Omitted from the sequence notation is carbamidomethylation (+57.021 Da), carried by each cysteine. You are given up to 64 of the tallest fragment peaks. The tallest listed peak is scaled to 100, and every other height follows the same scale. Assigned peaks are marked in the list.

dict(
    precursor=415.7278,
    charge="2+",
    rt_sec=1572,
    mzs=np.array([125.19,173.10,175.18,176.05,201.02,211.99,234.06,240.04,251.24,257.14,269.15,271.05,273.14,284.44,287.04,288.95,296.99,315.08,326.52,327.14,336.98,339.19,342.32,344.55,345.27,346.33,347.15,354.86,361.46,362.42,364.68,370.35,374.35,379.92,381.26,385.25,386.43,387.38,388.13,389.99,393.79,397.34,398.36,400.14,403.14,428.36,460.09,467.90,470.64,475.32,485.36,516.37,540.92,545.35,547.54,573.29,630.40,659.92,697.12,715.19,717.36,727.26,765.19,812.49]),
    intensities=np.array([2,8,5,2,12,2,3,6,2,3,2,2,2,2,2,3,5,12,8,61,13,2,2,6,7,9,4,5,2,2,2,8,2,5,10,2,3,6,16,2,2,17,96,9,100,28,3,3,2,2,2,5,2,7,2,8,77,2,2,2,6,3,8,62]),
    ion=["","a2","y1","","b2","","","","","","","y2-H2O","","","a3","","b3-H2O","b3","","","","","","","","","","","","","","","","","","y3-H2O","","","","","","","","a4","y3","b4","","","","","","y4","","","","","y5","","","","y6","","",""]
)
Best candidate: LSNLNNR (0.50); alternatively ISNLNNR (0.50)
Measured neutral mass: 829.441 Da

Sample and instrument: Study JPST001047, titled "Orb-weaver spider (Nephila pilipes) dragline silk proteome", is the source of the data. The origin of the sample is Nephila pilipes. Peptides were generated by digestion with trypsin. Source instrument: LTQ Orbitrap. Fragments were measured at unit resolution, so match them within 0.5 m/z.